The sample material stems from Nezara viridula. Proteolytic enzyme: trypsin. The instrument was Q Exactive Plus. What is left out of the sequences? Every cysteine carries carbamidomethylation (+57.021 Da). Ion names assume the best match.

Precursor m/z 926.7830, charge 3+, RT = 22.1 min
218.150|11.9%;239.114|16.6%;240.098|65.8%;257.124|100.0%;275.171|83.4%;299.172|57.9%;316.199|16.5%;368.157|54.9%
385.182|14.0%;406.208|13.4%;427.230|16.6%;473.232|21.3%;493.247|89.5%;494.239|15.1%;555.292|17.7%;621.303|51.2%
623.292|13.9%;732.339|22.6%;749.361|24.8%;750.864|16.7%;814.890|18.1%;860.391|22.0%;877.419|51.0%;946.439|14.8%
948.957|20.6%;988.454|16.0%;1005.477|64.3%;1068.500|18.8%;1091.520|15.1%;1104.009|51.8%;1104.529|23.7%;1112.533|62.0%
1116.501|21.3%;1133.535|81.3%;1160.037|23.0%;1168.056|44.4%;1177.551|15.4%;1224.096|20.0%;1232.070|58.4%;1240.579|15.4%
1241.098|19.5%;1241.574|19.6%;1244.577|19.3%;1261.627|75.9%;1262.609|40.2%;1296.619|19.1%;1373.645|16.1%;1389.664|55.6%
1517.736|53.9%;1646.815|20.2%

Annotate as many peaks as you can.
y2 (218.150), y3 (275.171), y4 (406.208), y5 (493.247), y6 (621.303), y7 (749.361), y8 (877.419), y9 (1005.477), y10 (1133.535), y16^2 (948.957), y19^2 (1112.533), y21^2 (1240.579), b3 (299.172), b4 (427.230), b5 (555.292), b11 (1261.627), b13 (1517.736), y7-17 (732.339), y8-17 (860.391), y9-17 (988.454), y9-18^2 (494.239), y10-17 (1116.501), y18-17^2 (1068.500), y19-17^2 (1104.009), y20-17^2 (1168.056), y21-17^2 (1232.070), b13-17^2 (750.864), b14-17^2 (814.890), precursor^2 (1389.664), internal-QQ (257.124), internal-QQQ (385.182)

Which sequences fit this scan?
1. GLQQQAQQHLEQQQQQQQQSMGAK, probability 99%

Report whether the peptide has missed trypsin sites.
Zero.

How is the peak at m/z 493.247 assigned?
m/z 493.247: y5, the last 5 residues (SMGAK), charge 1+.

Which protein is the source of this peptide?
GYF domain-containing protein (NEZAVI_LOCUS5115, A0A9P0E671), residues 912 to 935.

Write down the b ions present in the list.
b3, b4, b5, b11 and b13.